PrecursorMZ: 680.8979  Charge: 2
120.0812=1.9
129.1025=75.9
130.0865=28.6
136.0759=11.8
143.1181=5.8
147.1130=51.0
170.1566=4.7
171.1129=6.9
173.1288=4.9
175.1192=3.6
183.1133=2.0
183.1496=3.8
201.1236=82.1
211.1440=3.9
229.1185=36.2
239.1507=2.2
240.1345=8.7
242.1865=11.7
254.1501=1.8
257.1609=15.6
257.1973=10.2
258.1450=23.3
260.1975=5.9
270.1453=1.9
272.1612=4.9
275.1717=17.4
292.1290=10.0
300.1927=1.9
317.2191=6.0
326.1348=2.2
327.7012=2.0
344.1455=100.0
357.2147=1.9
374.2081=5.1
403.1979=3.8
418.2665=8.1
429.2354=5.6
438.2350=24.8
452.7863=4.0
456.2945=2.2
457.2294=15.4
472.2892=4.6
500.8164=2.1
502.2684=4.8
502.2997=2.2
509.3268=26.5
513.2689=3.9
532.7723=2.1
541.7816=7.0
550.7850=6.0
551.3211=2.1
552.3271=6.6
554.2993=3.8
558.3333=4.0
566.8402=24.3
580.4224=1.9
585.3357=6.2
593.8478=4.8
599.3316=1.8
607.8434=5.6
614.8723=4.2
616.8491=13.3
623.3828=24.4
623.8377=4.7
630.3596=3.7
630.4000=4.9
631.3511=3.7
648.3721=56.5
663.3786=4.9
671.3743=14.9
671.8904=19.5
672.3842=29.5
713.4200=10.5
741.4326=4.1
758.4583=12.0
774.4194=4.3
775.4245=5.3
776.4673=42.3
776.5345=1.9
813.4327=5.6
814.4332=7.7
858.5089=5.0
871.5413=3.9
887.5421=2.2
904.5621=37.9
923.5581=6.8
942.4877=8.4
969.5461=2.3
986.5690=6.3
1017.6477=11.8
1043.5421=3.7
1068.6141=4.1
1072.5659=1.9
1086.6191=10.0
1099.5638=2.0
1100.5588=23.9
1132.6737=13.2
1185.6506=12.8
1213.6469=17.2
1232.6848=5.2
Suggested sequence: DLDLKKPIYQK, almost certain
Monoisotopic mass: 1359.7762 Da; Precursor mass error: +3.7 ppm; Matched intensity: 74%; Backbone bonds with an ion: 10 of 10; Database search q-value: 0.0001; From protein: S-adenosylmethionine synthase isoform type-1 (MAT1A, Q00266); Species: Homo sapiens
Fragment matches: 129.1025: y1-H2O, 130.0865: y1-NH3, 136.0759: Y immonium, 147.1130: y1, 183.1496: internal-PI-CO, 201.1236: a2, 211.1440: internal-PI, 229.1185: b2, 242.1865: internal-LK, 257.1609: y2-H2O, 257.1973: internal-KK, 258.1450: y2-NH3, 275.1717: y2, 292.1290: internal-YQ, 326.1348: b3-H2O, 344.1455: b3, 357.2147: b6(2+), 374.2081: internal-PIY, 429.2354: a4, 438.2350: y3, 452.7863: y7(2+), 457.2294: b4, 500.8164: y8-NH3(2+), 502.2684: internal-PIYQ, 502.2997: internal-KPIY, 509.3268: y8(2+), 551.3211: y4, 566.8402: y9(2+), 599.3316: b10-NH3(2+), 607.8434: b10(2+), 614.8723: y10-NH3(2+), 623.3828: y10(2+), 631.3511: y5-NH3, 648.3721: y5, 671.8904: p-H2O(2+), 672.3842: p-NH3(2+), 713.4200: b6, 776.4673: y6, 887.5421: y7-NH3, 904.5621: y7, 923.5581: b8, 1017.6477: y8, 1068.6141: b9-H2O, 1086.6191: b9, 1132.6737: y9

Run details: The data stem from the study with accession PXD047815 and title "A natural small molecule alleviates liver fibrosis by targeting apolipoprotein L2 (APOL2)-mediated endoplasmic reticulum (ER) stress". Sample species: Homo sapiens. Proteolytic enzyme: trypsin. Spectra were acquired by HCD fragmentation; the instrument was Q Exactive.